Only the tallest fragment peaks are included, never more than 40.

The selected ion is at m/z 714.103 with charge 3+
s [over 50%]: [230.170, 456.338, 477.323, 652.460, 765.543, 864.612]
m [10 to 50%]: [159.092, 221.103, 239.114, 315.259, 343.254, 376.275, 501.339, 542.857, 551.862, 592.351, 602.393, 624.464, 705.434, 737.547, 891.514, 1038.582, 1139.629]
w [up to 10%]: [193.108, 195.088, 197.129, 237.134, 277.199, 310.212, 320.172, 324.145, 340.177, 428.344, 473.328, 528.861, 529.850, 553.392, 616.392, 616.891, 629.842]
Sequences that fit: {"[TMT6plex]-LLPVLVHTFWIDTK[TMT6plex]": "99%"}
Formula: C99[13C]8H168N20[15N]2O23 | Matched intensity: 92% | Bonds covered: 13 of 13 | Observed mass: 2139.287 Da | Residues whose order the peaks leave open: none
Peak annotations:
- y1 +K[TMT6plex], 376.275
- y2 +T, 477.323
- y3 +D, 592.351
- y4 +I, 705.434
- y5 +W, 891.514
- y6 +F, 1038.582
- y7 +T, 1139.629
- b1 +[TMT6plex]-L, 343.254
- b2 +L, 456.338
- b3 +P, 553.392
- b4 +V, 652.460
- b5 +L, 765.543
- b6 +V, 864.612
- b7(2+) +H, 501.339
- b8(2+) +T, 551.862
- y8-H2O(2+), 629.842
- b8-H2O(2+), 542.857
- b9-H2O(2+), 616.392
- a1, 315.259
- a2, 428.344
- a4, 624.464
- a5, 737.547
- int. PV, 197.129
- int. HT-H2O, 221.103
- int. VH, 237.134
- int. HT, 239.114
- int. LPV, 310.212
- immonium W, 159.092
- whole tag, 230.170
- b9-H2O(2+) iso1, 616.891

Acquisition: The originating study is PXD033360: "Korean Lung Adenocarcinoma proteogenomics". The sample material stems from Homo sapiens. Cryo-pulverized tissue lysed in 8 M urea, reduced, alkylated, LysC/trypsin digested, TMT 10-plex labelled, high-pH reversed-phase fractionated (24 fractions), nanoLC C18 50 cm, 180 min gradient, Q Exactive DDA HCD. Enzymatic digestion was performed using trypsin. Measured on Q Exactive (HCD).